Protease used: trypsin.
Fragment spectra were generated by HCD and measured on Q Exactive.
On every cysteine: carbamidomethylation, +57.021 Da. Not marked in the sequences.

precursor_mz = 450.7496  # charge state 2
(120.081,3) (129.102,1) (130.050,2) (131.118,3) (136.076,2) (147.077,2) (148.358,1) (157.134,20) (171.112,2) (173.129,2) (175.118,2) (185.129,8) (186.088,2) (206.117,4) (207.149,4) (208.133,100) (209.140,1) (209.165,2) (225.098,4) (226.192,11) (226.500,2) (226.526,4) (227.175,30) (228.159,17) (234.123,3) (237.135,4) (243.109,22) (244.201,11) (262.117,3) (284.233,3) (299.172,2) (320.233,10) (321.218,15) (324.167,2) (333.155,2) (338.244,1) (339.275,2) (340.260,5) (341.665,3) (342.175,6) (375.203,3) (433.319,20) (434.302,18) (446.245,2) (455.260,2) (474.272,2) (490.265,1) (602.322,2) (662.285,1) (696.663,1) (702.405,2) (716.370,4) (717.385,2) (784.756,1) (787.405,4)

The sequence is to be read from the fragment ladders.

For the precursor at m/z 450.7496 in charge state 2+, the neutral mass is 899.485 Da.

y series, C-terminal end first, starting from the mass of water plus a proton (19.018):
y2 243.109: +224.091 = possibly H + S (order not shown)
y3 342.175: +99.066 = V
y4 455.260: +113.085 = L/I
y5 602.322: +147.062 = F
y6 716.370: +114.048 = N
y7 787.405: +71.035 = A
MH+ minus the last y ion: 113.09 = L/I

The b series goes from the N-terminus, and its starting value is a proton (1.007):
b2 185.129: +184.122 = possibly A + L/I (order not shown)
b3 299.172: +114.043 = N
b4 446.245: +147.073 = F

Combined: LANFLV<gap 224.091>. These steps give only the mass of each gap. Any L could be I.

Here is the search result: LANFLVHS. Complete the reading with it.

Gap 224.091 -> HS (224.091)
Total: 899.487 Da calculated, 899.485 Da from the precursor.

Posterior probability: 0.99
Ions assigned:
ion	m/z
Imm-F	120.081
a2+	157.134
b2+	185.129
y2-H2O+	225.098
y2+	243.109
b3+	299.172
y3-H2O+	324.167
int(ANF)	333.155
y3+	342.175
int(NFL)	375.203
b4+	446.245
y4+	455.260
int(NFLV)	474.272
y5+	602.322
y6+	716.370
y7+	787.405